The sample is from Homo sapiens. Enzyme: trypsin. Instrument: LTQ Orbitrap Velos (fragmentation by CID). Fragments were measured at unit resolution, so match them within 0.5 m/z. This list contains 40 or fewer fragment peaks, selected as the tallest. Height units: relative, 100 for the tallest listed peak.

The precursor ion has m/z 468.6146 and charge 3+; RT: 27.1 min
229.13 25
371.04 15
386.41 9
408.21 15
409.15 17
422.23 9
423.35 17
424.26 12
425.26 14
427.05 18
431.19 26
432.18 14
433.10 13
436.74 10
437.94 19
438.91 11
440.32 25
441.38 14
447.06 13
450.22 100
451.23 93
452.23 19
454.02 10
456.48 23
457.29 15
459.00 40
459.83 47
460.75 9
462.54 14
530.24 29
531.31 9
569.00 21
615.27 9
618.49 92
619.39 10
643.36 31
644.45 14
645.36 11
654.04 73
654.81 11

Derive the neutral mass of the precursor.
It comes to 1402.822 Da, via (m/z − 1.00728) × 3.

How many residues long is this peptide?
Its length is 13 residues.

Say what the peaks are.
431.19,y4
530.24,y5
643.36,y6
386.41,y7²⁺
569.00,y10²⁺
618.49,y11²⁺
654.04,y12²⁺
437.94,b8²⁺
531.31,y5 isotope
644.45,y6 isotope

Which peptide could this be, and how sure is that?
  PAVTTYKLVINGK (confident)

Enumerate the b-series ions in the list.
b8.

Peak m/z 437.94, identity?
Peak at m/z 437.94, assigned b8²⁺: the first 8 residues (PAVTTYKL), charge 2+.